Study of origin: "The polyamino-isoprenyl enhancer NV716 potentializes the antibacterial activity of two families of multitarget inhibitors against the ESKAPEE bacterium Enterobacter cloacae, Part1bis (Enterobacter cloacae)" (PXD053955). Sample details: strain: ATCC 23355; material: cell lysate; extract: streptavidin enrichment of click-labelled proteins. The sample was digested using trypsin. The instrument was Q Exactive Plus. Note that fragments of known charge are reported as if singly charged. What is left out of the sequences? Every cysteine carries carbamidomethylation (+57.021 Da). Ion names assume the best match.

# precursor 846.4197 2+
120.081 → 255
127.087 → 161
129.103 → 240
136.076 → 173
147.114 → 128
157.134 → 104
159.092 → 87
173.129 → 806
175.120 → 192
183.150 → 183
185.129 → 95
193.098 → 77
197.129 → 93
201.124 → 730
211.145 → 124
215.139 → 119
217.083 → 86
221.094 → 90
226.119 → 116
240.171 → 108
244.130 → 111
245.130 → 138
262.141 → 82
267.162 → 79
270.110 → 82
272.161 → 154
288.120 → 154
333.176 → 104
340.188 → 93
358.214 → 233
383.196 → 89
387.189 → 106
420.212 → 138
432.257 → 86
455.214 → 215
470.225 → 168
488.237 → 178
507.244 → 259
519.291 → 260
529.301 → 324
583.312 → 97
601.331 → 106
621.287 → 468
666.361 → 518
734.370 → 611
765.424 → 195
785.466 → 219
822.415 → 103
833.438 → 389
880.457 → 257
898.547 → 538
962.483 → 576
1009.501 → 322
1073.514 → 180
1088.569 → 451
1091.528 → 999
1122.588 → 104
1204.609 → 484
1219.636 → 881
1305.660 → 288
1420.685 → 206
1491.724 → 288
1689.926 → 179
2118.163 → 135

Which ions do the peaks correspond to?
{"y1-H2O": 129.103, "y1": 147.114, "int. LA-CO": 157.134, "a2": 173.129, "int. LA": 185.129, "int. TL-H2O": 197.129, "b2": 201.124, "int. TL": 215.139, "int. DT": 217.083, "y2-H2O": 244.130, "y2": 262.141, "int. ADT-H2O": 270.110, "b3": 272.161, "int. ADT": 288.120, "y3": 333.176, "b4": 387.189, "y4": 420.212, "b5-H2O": 470.225, "b5": 488.237, "y5": 507.244, "b6-H2O": 583.312, "y6": 621.287, "y7": 734.370, "y8": 833.438, "y9": 962.483, "y10-H2O": 1073.514, "y10": 1091.528, "y11": 1204.609, "y12": 1305.660, "y13": 1420.685, "y14": 1491.724}

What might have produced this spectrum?
SLADTLEEVLNSSADK
How sure: confident, 99%